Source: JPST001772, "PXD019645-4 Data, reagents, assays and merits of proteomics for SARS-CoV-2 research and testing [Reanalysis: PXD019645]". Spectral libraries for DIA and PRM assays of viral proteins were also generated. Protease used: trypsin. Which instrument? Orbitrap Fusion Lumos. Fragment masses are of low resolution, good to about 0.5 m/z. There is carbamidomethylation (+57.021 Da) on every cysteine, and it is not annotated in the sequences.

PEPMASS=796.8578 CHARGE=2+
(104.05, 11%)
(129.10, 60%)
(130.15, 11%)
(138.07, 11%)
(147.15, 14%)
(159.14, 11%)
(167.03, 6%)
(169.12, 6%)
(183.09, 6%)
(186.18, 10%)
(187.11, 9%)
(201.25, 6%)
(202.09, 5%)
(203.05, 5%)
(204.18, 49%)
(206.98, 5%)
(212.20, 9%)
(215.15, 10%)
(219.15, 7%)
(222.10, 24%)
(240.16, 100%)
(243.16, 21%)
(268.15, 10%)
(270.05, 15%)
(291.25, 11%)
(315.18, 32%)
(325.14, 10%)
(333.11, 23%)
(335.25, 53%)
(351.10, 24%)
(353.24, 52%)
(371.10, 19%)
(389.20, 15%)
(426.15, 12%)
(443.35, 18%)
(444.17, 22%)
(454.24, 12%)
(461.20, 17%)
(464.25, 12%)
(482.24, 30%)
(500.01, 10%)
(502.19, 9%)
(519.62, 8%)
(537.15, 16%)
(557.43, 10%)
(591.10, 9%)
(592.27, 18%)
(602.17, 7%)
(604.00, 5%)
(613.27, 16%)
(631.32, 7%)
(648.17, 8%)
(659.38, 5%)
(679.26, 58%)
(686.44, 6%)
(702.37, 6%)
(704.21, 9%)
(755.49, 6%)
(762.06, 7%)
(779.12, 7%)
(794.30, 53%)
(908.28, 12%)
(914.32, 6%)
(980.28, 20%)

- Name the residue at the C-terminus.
  K, that is, lysine.

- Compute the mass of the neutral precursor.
  1591.701 Da, where the mass equals 2 times (m/z − 1.00728).

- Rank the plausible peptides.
  (pyro)-QKIEMWDSMQEGK
ID confidence: 99%

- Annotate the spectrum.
  104.05 -> imm M; 129.10 -> y1-H2O+; 147.15 -> y1+; 159.14 -> imm W; 186.18 -> y2-H2O+; 204.18 -> y2+; 212.20 -> a2+; 222.10 -> b2-H2O+; 240.16 -> b2+; 315.18 -> y3-H2O+; 325.14 -> a3+; 333.11 -> y3+; 335.25 -> b3-H2O+; 353.24 -> b3+; 444.17 -> y4-NH3+; 454.24 -> a4+; 461.20 -> y4+; 464.25 -> b4-H2O+; 482.24 -> b4+; 592.27 -> y5+; 613.27 -> b5+; 679.26 -> y6+; 794.30 -> y7+; 914.32 -> b7+; 980.28 -> y8+

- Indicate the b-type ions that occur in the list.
  b2, b3, b4, b5 and b7.